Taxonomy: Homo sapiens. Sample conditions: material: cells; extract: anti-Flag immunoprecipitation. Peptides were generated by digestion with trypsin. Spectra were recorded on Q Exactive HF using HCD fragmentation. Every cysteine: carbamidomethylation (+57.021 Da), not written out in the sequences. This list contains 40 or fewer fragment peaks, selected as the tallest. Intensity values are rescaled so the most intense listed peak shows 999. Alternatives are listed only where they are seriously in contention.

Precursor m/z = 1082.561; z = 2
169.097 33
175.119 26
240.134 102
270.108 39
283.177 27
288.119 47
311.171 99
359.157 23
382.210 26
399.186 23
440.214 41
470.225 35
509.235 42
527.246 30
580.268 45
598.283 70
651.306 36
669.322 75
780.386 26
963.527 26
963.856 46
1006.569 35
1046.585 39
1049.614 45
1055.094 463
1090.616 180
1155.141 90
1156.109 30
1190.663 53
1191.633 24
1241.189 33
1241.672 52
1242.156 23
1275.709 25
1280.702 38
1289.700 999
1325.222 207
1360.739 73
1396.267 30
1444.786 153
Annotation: 175.119 is y1
Candidates:
- GFSDKLDFLEGDQKPLAQR (possible)
- SAEPSVFVRTTEEGMIRVR (unlikely)
Another sequence also explains some of the peaks.
Precursor neutral mass: 2163.107 Da